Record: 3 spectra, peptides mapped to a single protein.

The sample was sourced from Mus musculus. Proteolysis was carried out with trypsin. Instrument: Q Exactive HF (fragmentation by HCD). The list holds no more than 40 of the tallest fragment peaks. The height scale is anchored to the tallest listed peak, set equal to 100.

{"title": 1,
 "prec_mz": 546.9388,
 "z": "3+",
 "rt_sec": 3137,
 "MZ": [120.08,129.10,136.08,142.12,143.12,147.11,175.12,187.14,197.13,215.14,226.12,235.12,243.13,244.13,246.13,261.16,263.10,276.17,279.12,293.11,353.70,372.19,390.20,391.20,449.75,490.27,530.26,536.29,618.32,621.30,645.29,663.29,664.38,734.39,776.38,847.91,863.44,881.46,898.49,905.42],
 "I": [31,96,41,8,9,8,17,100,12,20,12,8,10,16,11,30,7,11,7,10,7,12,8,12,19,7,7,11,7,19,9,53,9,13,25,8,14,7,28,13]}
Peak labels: 147.11 y1, 261.16 y2, 390.20 y3, 246.13 y4^2, 663.29 y6, 776.38 y7, 905.42 y8, 490.27 b4, 621.30 b5, 734.39 b6, 863.44 b7, 129.10 y1-H2O, 244.13 y2-NH3, 372.19 y3-H2O, 530.26 y5-H2O, 645.29 y6-H2O, 391.20 int(DKF), 120.08 F immonium
Best hit: VDKFMIELDGTENK
Estimated confidence: 99%

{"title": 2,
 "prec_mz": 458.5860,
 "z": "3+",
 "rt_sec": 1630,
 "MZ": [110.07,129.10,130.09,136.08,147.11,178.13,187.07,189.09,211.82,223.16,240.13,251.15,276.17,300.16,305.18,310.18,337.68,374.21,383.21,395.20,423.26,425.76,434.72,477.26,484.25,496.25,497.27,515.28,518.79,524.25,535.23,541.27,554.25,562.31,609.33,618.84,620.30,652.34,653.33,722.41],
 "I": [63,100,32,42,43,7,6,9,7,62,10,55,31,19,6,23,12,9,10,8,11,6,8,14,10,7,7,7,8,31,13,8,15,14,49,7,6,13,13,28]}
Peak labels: 147.11 y1, 310.18 y2, 423.26 y3, 609.33 y5, 722.41 y6, 425.76 y7^2, 518.79 y9^2, 562.31 y10^2, 618.84 y11^2, 251.15 b2, 395.20 b4, 524.25 b5, 652.34 b6, 383.21 b7^2, 129.10 y1-H2O, 130.09 y1-NH3, 374.21 b7-H2O^2, 223.16 a2, 496.25 a5, 187.07 int(GE), 300.16 int(LGE), 110.07 H immonium, 136.08 Y immonium
Best hit: HISGEKLGELYK
Estimated confidence: 99%

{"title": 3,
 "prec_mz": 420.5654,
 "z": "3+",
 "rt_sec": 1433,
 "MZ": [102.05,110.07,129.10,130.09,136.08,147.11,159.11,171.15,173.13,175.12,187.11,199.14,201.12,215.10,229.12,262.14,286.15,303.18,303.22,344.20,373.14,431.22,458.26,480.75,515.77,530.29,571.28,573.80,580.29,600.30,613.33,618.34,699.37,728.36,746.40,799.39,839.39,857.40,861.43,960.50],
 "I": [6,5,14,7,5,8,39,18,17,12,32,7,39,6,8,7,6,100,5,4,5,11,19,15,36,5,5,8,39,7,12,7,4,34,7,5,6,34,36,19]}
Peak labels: 147.11 y1, 262.14 y2, 618.34 y5, 746.40 y6, 861.43 y7, 431.22 y7^2, 960.50 y8, 480.75 y8^2, 530.29 y9^2, 573.80 y10^2, 201.12 b2, 129.10 y1-H2O, 130.09 y1-NH3, 173.13 a2, 373.14 int(DQE), 102.05 E immonium
Best hit: LSVVDQEKVDK
Estimated confidence: 99%

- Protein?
  Beta-enolase (Eno3, P21550).

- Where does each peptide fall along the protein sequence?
  LSVVDQEKVDK (82-92), VDKFMIELDGTENK (90-103), HISGEKLGELYK (270-281).

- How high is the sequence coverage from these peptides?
  covered=34; length=434 residues; coverage=8%